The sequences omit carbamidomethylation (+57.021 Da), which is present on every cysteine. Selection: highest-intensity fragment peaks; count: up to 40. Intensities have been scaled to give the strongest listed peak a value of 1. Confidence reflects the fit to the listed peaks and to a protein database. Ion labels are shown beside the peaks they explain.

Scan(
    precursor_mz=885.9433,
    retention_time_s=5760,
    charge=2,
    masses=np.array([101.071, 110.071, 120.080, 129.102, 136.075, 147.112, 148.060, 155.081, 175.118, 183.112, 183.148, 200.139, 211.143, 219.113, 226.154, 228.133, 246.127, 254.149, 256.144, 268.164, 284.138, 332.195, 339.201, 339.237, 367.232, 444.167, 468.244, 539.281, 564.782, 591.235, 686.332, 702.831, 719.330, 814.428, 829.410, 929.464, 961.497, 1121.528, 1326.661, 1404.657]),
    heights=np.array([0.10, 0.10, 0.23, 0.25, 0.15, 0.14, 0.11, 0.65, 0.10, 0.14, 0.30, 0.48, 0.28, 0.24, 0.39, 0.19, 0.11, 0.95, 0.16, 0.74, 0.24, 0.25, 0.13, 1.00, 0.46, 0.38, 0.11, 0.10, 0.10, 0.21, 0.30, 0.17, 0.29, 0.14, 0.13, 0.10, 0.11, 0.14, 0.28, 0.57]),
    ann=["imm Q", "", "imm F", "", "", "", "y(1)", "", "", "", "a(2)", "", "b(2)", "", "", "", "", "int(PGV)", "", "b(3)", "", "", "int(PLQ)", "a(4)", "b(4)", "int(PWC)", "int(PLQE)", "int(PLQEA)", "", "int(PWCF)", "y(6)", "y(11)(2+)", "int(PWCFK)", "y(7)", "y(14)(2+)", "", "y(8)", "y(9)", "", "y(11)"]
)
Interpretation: IPGVPWCFKPLQEAE (prob. 0.99)
Modified residues: only the fixed ones | Monoisotopic mass: 1769.8811 Da | Error: -5.1 ppm | Bonds covered: 9 of 14 | Observed mass: 1769.872 Da | Peptide ends: one end was not made by the enzyme | Order not shown by the fragments: P5-W6, P10-A14

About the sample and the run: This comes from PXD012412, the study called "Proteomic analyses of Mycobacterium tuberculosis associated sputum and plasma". The study's record names Mycobacterium tuberculosis and Homo sapiens. Sample details: extract: FASP tryptic digest. The enzyme used for digestion was trypsin. Fragmentation by HCD; spectra measured on Q Exactive.